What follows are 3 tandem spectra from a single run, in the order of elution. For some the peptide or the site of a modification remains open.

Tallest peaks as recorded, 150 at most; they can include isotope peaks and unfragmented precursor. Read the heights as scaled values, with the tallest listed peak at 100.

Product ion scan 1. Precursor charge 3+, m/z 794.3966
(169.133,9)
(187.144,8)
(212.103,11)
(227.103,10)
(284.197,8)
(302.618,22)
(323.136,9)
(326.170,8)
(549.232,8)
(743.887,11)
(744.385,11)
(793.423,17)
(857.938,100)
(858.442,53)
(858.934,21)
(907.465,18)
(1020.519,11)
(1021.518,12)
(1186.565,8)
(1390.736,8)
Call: EPNPEVPVSTAEDLDRAVGAASR selected as M+1
Match probability: 60%
Marked peaks: internal PN 212.103 | b2 227.103 | b3-H2O 323.136 | internal PEV 326.170 | b5-H2O 549.232 | y17++ 857.938 | y17++ isotope 858.442 | y18++ 907.465 | y20++ 1020.519

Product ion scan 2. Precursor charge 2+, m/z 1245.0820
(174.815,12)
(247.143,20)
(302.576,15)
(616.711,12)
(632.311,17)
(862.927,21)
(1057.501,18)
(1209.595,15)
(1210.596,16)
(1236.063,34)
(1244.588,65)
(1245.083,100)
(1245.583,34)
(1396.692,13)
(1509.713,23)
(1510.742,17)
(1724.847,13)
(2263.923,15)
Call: VFESEGDSKNWTSFNKFFYR selected as M+1
Match probability: 90%
Protein: Phosphatidylserine decarboxylase (ASPBRDRAFT_49221, A0A1L9U396)
Marked peaks: b2 247.143 | y4 632.311 | y13++ 862.927 | y9 1209.595 | y9 isotope 1210.596 | parent-NH3++ 1236.063 | y11 1509.713 | y13 1724.847

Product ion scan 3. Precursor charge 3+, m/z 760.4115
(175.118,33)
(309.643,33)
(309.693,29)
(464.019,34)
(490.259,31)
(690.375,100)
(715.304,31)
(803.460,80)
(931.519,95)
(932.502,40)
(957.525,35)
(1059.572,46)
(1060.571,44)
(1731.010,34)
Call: VWQTYVIDTLQGALSLDSLR selected as M+1
Match probability: 90%
Protein: Aminopeptidase (ASPBRDRAFT_55767, A0A1L9UHS6)
Marked peaks: y1 175.118 | y4 490.259 | y6 690.375 | y7 803.460 | y9 931.519 | y10 1059.572 | y10 isotope 1060.571

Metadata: Species sampled: Aspergillus brasiliensis CBS 101740. The sample: strain: CBS 101740; material: conidia; treatment: untreated control; dose: 0 J/cm2. The peptides result from digestion with trypsin. Acquisition instrument: Q Exactive HF.